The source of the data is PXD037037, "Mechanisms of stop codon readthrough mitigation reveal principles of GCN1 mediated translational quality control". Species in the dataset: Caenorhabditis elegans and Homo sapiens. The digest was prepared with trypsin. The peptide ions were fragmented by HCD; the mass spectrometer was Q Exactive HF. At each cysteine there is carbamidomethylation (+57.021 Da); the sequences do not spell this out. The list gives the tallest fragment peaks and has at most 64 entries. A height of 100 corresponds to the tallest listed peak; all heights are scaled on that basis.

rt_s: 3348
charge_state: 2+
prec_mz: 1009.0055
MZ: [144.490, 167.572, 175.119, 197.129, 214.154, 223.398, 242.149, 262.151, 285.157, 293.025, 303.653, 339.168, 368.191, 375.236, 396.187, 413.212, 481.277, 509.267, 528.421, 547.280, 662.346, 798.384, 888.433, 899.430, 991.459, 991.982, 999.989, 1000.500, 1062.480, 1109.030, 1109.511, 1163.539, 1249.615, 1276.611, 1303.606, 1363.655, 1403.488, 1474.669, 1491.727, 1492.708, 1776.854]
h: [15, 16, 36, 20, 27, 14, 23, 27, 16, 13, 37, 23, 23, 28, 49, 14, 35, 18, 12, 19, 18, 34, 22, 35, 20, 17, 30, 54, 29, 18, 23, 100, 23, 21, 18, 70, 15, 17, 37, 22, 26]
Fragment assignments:
* 175.119 = y1
* 262.151 = y2
* 375.236 = y3
* 547.280 = y5
* 798.384 = y7
* 899.430 = y8
* 1062.480 = y9
* 1163.539 = y10
* 1276.611 = y11
* 1363.655 = y12
* 1491.727 = y13
* 888.433 = y17^2
* 242.149 = b2
* 413.212 = b5
* 1474.669 = y13-NH3
* 339.168 = b4-NH3
* 396.187 = b5-NH3
* 509.267 = b6-NH3
* 214.154 = a2
* 999.989 = parent-H2O^2
* 1000.500 = parent-NH3^2
* 285.157 = int(IGGG)
Best candidate: QIGGGIQSITYTHNGDISR
Confidence: 0.99
Modified residues: none; Chemical formula: C85H137N27O30; Calculated mass: 2016.0025 Da; Precursor error: -3.0 ppm; Backbone bonds with an ion: 13 of 18; Protein: DNA-directed RNA polymerase, mitochondrial (POLRMT, O00411); Organism: Homo sapiens; Residues the ladder does not order: Q1-I2, H13-N14, G15-D16